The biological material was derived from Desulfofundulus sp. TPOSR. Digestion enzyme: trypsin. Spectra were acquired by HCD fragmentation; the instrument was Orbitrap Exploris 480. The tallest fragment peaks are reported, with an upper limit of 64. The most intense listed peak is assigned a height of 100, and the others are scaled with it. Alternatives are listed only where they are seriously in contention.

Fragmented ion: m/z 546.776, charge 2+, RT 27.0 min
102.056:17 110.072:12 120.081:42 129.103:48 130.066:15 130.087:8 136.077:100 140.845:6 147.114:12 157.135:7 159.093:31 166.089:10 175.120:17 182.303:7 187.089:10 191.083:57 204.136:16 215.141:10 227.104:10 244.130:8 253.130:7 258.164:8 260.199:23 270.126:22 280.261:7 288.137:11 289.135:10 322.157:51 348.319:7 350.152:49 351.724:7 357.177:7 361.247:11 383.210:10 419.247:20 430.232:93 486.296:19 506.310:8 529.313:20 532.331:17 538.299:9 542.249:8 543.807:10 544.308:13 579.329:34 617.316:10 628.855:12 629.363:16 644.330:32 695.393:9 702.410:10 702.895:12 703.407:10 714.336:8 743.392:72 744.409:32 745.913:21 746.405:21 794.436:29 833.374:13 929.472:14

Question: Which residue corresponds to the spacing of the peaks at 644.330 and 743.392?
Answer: Gap of 99.062 observed, consistent with residue mass 99.068 for valine (V).

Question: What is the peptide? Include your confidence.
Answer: YWVVDPEGK
Assignment confidence: almost certain, 99%
Next best: -

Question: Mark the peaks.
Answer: 136.077: immonium Y, 430.232: y4, 743.392: y7, 322.157: a2, 350.152: b2, 129.103: y1-H2O, 644.330: y6, 159.093: immonium W, 102.056: immonium E, 204.136: y2, 929.472: y8, 147.114: y1, 130.087: y1-NH3

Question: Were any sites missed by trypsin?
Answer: Zero missed sites.

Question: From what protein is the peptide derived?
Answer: Endonuclease, Uma2 family (Restriction endonuclease fold) (SAMN02745219_02073, A0A1M6HPV7, Desulfofundulus thermosubterraneus), residues 138 to 146.

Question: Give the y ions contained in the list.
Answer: y1, y2, y4, y6, y7 and y8.

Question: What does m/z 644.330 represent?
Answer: The peak at m/z 644.330 is assigned to y6, which represents the last 6 residues (VDPEGK), charge 1+.